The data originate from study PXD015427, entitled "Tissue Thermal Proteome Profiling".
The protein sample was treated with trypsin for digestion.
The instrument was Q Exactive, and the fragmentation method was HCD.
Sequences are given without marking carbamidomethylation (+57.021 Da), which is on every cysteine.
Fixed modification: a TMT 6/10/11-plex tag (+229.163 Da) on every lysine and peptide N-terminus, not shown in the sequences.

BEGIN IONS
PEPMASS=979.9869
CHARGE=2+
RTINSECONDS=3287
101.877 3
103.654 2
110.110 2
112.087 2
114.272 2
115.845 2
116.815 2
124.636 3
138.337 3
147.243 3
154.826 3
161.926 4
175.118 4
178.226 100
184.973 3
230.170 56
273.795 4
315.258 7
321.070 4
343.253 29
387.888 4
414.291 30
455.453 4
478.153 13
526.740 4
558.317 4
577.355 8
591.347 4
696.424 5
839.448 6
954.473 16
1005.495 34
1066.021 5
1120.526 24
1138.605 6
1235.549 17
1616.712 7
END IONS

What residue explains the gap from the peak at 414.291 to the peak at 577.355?
Observed difference: 163.064. Matching residue: tyrosine (Y). Residue mass: 163.063.

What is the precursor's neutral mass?
1957.959 Da, i.e. (m/z − 1.00728) × 2.

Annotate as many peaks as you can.
112.087 imm R-NH3
175.118 y1
230.170 whole tag
315.258 a1
321.070 internal-CC
343.253 b1
414.291 b2
478.153 y3-NH3
577.355 b3
839.448 b5
954.473 b6
1005.495 y9
1120.526 y10
1138.605 b8
1235.549 y11
1616.712 y14

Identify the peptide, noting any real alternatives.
{"LAYFN[Deamidated]DIAVGAVCCR": 0.99}